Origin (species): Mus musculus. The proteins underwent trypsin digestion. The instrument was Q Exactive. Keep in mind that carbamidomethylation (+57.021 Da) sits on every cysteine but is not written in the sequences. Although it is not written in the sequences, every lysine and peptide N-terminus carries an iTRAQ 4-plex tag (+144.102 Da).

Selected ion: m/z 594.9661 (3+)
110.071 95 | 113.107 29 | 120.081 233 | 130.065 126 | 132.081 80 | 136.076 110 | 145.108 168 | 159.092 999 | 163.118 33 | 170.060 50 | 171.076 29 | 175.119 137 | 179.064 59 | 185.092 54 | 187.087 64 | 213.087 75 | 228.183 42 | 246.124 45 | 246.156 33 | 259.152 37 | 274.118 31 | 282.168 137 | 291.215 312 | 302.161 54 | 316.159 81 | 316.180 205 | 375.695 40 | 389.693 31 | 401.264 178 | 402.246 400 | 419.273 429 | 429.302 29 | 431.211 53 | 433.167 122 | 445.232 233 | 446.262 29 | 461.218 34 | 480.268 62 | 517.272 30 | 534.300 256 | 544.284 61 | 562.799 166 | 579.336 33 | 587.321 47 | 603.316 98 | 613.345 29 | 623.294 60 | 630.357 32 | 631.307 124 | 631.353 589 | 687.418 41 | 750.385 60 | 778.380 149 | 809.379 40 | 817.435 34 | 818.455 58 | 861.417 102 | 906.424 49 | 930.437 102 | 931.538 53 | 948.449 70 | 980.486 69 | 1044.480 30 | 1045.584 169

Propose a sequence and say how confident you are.
HYWFTSWPDQK
Assignment confidence: very high, 99%

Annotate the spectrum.
159.092 -> imm(W), 631.353 -> y4, 419.273 -> y2, 402.246 -> y2-NH3, 291.215 -> y1, 534.300 -> y3, 445.232 -> b2, 120.081 -> imm(F), 316.180 -> y4(2+), 401.264 -> y2-H2O, 145.108 -> tag ion, 778.380 -> b4, 282.168 -> b1, 631.307 -> b3, 136.076 -> imm(Y), 861.417 -> b5-H2O, 603.316 -> a3, 110.071 -> imm(H), 316.159 -> b3(2+), 213.087 -> PD internal, 948.449 -> b6-H2O, 750.385 -> a4, 185.092 -> PD-CO internal, 431.211 -> b5-H2O(2+), 246.124 -> SW-CO internal, 817.435 -> y5, 389.693 -> b4(2+), 274.118 -> SW internal, 517.272 -> y3-NH3, 613.345 -> y4-H2O

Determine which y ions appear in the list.
y1, y2, y3, y4 and y5.

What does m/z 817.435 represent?
m/z 817.435 is assigned as y5, that is, the last 5 residues (WPDQK), charge 1+.

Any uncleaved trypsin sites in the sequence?
None.